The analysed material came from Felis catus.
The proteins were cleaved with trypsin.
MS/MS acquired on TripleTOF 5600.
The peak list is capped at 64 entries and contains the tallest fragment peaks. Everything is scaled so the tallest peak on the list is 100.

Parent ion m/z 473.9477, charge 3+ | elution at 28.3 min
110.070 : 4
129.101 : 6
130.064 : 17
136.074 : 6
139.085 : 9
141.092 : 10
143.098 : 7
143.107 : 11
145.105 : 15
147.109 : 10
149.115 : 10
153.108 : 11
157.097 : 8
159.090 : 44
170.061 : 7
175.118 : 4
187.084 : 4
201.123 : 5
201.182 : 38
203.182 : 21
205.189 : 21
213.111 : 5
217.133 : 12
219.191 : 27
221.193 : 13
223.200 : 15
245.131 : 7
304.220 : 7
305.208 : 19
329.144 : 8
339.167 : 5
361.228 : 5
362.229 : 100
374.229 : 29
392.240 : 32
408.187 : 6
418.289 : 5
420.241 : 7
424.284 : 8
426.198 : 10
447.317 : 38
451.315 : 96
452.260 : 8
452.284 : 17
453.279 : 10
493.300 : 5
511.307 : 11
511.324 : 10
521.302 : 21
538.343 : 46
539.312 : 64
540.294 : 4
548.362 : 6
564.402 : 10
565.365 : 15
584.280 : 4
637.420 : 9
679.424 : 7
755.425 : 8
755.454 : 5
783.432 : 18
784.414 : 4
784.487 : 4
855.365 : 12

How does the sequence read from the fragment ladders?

The uncharged mass of the precursor at m/z 473.9477 (3+) is 1418.821 Da.

The y series is read from the C-terminus and starts from water plus a proton (19.018):
y1 451.315: +432.297 = K(+304.21)
y2 538.343: +87.028 = S
y3 637.420: +99.077 = V
y4 784.487: +147.067 = F
From the last y ion to the whole peptide (MH+): 635.34 = an unresolved gap

Here is the b series, read from the N-terminus and starting from a proton (1.007):
b1 392.240: +391.233 = S with the terminal +304.21
b2 539.312: +147.072 = F
b4 783.432: +244.120 = a gap (could be F + P, or L/I + M, in either order)
Delta (MH+ - H2O - last b): 618.39 = a gap (could be K(+304.21) + W, in either order)

The complement of y 784.487 lies 97.04 from b 539.312: P

Match = [iTRAQ8plex]-SFPFVSK[iTRAQ8plex], mass (calc.) = 1418.838 Da.

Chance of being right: 0.90
Ions assigned:
mz,ion
451.315,y1+
538.343,y2+
637.420,y3+
784.487,y4+
392.240,b1+
539.312,b2+
783.432,b4+
521.302,b2-H2O+
511.324,a2+